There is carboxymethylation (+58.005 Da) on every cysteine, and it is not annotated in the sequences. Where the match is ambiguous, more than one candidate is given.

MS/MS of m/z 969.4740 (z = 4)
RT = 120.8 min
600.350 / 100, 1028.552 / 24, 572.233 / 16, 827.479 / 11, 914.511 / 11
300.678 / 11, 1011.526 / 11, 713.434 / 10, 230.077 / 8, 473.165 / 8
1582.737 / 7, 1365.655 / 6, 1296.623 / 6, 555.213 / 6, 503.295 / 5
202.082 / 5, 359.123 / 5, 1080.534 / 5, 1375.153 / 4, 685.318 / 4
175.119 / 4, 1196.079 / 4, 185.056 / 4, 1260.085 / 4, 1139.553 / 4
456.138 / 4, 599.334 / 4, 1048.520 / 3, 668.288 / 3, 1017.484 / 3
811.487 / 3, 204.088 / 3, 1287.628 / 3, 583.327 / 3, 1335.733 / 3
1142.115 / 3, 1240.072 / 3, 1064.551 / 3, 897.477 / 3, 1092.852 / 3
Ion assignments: 175.119 y1, 503.295 y4, 600.350 y5, 300.678 y5++, 713.434 y6, 827.479 y7, 914.511 y8, 1028.552 y9, 230.077 b2, 359.123 b3, 473.165 b4, 572.233 b5, 685.318 b6, 583.327 y5-NH3, 897.477 y8-NH3, 1011.526 y9-NH3, 456.138 b4-NH3, 555.213 b5-NH3, 668.288 b6-NH3, 202.082 a2
Assignment: DNENVINEFSSELEKHQLYIDETVNSNIPTNLR
Estimated confidence: highly likely, 90%
Precursor error: +0.3 ppm
Cleavages seen: 12 of 32
Observed mass: 3873.867 Da
Residues whose order the peaks leave open: D1-N2, N7-V24, T30-L32

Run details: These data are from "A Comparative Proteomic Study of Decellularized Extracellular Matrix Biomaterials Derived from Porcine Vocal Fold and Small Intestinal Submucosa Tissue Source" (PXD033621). In terms of species, the sample is from Sus scrofa. Peptides were produced with trypsin as the protease. The instrument in this experiment was Orbitrap Fusion.